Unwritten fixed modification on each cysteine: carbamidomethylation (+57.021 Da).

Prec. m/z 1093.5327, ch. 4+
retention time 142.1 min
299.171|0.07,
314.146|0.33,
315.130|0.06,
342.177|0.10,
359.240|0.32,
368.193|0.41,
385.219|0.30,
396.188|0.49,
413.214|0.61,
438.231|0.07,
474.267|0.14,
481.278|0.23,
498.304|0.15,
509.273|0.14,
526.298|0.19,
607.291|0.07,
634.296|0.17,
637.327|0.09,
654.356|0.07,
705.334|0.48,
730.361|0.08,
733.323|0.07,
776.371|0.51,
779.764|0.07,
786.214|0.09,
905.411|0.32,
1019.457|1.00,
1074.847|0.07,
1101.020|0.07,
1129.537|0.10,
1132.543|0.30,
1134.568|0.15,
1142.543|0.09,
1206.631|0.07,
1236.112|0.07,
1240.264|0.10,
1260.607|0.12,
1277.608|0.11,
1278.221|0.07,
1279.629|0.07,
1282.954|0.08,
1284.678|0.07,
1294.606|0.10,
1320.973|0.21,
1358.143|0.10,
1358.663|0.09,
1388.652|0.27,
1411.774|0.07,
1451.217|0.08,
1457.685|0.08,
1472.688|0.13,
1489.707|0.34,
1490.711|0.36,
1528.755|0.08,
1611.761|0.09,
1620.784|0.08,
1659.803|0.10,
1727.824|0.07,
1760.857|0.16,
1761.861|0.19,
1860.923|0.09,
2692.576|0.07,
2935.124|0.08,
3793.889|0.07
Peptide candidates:
#1 AGANVIQTFTFYCSEDKLELSHVTGITGAQINEAACDLAR [very likely, 90%]
Mods: only the fixed ones
Chemical formula: C188H296N52O64S2
Monoisotopic mass: 4370.0947 Da
Precursor error: +1.6 ppm
Explained intensity: 68%
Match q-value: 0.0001
Observed mass: 4370.102 Da
Annotated peaks:
314.146,b4
315.130,int NEA
342.177,int GANV
359.240,y3
385.219,a5
396.188,b5-NH3
413.214,b5
474.267,y4
498.304,a6
509.273,b6-NH3
526.298,b6
634.296,y5
637.327,b7-NH3
654.356,b7
705.334,y6
776.371,y7
905.411,y8
1019.457,y9
1132.543,y10
1260.607,y11
1388.652,y13
1472.688,y14-NH3
1489.707,y14
1490.711,y14 M+1
1611.761,b30-NH3^2
1659.803,y16
1760.857,y17
1761.861,y17 M+1

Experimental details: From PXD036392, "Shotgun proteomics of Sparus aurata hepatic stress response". Organism: Sparus aurata. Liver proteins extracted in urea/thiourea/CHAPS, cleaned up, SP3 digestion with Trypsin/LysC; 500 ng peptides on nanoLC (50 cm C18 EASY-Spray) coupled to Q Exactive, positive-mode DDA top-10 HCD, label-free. The sample: material: liver; trial: net handling; time: 45 days. Protease for the digest: trypsin. Data acquired on Q Exactive.